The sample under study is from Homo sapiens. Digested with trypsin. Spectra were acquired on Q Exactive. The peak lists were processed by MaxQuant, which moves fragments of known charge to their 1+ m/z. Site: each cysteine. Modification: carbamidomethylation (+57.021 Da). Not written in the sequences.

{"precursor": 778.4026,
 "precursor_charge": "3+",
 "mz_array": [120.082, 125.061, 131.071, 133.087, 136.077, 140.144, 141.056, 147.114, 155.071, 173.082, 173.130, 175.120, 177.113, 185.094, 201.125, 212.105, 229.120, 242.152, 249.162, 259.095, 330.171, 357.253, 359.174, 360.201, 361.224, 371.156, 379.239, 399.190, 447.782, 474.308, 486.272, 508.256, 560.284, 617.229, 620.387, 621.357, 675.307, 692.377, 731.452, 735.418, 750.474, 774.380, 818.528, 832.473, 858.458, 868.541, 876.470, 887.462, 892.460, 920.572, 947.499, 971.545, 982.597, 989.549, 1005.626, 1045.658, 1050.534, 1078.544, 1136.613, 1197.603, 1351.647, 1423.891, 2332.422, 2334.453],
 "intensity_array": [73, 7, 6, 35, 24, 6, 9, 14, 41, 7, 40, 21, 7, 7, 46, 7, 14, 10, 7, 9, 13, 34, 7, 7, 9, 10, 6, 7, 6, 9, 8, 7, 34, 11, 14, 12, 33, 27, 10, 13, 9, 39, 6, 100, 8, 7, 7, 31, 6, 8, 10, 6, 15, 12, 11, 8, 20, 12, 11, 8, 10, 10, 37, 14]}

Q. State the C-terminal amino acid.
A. Arginine, i.e. R.

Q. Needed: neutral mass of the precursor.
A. 2332.186 Da, where the mass equals 3 times (m/z − 1.00728).

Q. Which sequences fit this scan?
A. {"QLHELAPSIFFYLVDAEQGR": "99%"}

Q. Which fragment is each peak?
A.
- 120.08: imm. F
- 136.08: imm. Y
- 175.12: y1
- 242.15: b2
- 360.20: y3
- 486.27: b9-H2O++
- 508.26: b4
- 560.28: y5
- 675.31: y6
- 692.38: b6
- 774.38: y7
- 858.46: b8-H2O
- 876.47: b8
- 887.46: y8
- 971.55: b9-H2O
- 989.55: b9
- 1050.53: y9
- 1136.61: b10
- 1197.60: y10

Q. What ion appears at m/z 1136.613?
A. The peak at m/z 1136.613 comes from b10, that is, the first 10 residues (QLHELAPSIF), charge 1+.